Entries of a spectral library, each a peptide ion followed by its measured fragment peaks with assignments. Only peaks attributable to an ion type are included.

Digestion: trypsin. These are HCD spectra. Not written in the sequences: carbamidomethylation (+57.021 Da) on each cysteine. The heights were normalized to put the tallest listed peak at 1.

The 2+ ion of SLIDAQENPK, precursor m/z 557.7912
129.102 0.196 y_1-H2O
130.085 0.046 y_1-NH3
147.112 0.157 y_1
173.128 1.000 a_2
201.123 0.659 b_2
229.116 0.125 int ID
244.165 0.062 y_2
358.208 0.089 y_3
487.248 0.083 y_4
615.306 0.080 y_5
686.338 0.287 y_6
801.372 0.958 y_7
914.453 0.570 y_8
Estimated probability: 99%

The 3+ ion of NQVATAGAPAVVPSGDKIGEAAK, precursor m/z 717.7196
147.113 0.025 y_1
169.097 0.094 int AP
225.098 0.026 b_2-H2O
226.082 0.220 b_2-NH3
230.113 0.042 int TAG
243.109 0.744 b_2
268.165 0.196 int PAV
297.155 0.059 int AGAP
301.150 0.059 int GDK
325.151 0.061 b_3-NH3
342.177 0.327 b_3
367.234 0.116 int PAVV
413.213 0.056 b_4
475.250 0.044 y_5
496.252 0.025 b_5-H2O
536.785 0.138 y_11++
567.292 0.031 b_6-H2O
586.315 0.041 y_12++
588.335 0.028 y_6
696.334 0.027 b_8-NH3
713.357 0.030 b_8
719.899 0.279 y_15++
755.414 0.040 y_16++
783.928 0.092 y_17++
869.967 0.072 y_19++
888.474 0.033 y_9
905.489 0.077 y_20++
955.016 0.029 y_21++
975.507 0.045 y_10
1054.551 0.049 y_11-H2O
1072.563 1.000 y_11
1171.632 0.249 y_12
1270.703 0.067 y_13
1438.790 0.280 y_15
Estimated probability: 99%